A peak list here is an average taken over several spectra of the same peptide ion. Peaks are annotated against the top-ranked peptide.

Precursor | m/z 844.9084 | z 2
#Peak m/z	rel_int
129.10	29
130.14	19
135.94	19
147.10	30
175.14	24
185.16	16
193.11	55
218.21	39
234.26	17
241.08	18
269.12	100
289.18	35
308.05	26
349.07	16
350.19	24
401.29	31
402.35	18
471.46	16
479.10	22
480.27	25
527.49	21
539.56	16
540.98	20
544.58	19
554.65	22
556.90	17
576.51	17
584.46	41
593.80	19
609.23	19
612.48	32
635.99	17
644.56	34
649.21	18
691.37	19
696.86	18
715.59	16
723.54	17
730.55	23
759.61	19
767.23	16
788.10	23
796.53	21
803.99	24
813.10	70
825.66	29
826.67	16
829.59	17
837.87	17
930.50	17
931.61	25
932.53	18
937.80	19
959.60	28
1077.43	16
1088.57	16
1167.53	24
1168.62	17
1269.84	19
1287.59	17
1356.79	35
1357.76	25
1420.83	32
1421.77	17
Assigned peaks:
y1-H2O	129.10
y1	147.10
y2	218.21
a2	241.08
b2	269.12
y3	289.18
y10 2+	539.56
y6-NH3 or a7	584.46
b7	612.48
b13 2+	644.56
y7	730.55
y8	829.59
y9	930.50
b10	959.60
y10	1077.43
b11	1088.57
b13	1287.59
y15	1420.83
y15 M+1	1421.77
Proposed peptide: HMSGGAAM[+15.9949]TVEQALAAK (99%)
Molecular formula: C69H117N21O24S2
Calculated monoisotopic mass: 1687.8022 Da
Share of listed intensity explained: 36%
Residues whose order the peaks leave open: H1-M2, S3-A7, Q12-A13

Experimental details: The biological source of the sample is Zea mays. Fragmented using HCD. Fragment tolerance: 0.5 m/z.